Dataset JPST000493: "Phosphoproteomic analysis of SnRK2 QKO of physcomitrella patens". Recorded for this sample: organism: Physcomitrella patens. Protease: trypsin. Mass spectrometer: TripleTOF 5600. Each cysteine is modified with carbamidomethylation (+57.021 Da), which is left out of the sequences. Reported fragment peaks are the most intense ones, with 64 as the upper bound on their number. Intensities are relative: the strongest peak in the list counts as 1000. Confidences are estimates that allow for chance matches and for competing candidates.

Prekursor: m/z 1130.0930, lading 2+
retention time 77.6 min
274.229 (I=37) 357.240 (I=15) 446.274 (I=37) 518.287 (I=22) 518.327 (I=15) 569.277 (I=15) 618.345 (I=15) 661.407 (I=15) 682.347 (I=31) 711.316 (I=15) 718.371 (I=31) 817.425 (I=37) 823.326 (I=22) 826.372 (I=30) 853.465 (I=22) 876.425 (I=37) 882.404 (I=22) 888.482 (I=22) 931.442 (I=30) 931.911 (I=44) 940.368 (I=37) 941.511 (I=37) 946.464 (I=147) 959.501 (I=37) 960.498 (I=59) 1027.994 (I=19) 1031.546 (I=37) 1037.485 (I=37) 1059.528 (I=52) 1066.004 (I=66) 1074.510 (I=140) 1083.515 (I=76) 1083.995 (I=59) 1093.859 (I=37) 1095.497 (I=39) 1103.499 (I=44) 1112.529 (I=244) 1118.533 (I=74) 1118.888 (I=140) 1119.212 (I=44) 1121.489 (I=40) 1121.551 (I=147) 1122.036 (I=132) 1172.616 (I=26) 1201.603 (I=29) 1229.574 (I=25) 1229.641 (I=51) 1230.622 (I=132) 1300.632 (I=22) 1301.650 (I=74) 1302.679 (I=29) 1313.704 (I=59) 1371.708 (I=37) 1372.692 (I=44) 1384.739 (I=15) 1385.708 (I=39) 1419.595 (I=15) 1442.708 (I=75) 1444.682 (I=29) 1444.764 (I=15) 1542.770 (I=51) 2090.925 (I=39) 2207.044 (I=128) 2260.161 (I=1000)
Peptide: STLTDSLVAAAGIIAQETAGDVR
Confidence in the match: good
Modifications: none; Molecular formula: C95H163N27O36; Monoisotopic mass: 2258.1754 Da; Neutral mass: 2258.171 Da; Order not shown by the fragments: S1-L7, Q16-R23
Assigned peaks:
946.464: y9
1313.704: b14
1059.528: y10
1229.641: y12
1371.708: y14
817.425: b8
941.511: b10-H2O
959.501: b10
718.371: b7
1172.616: y11
888.482: b9
1384.739: b15